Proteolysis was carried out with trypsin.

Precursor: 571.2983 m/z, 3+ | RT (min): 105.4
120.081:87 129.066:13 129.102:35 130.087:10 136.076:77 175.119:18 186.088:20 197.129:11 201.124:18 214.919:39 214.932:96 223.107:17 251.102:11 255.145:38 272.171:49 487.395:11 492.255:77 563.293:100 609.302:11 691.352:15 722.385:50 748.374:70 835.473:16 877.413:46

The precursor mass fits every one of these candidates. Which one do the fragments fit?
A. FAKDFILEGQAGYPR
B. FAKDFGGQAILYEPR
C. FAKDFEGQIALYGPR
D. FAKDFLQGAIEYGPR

A - FAKDFILEGQAGYPR.

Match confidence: 99%
Ion assignments: 175.12 = y1 +R; 272.17 = y2 +P; 492.26 = y4 +GY; 563.29 = y5 +A; 691.35 = y6 +Q; 748.37 = y7 +G; 877.41 = y8 +E; 609.30 = b5; 722.39 = b6 +I; 835.47 = b7 +L; 255.15 = y2-NH3; 223.11 = b4-NH3^2; 129.07 = internal AG; 186.09 = internal GQ; 120.08 = imm. F; 136.08 = imm. Y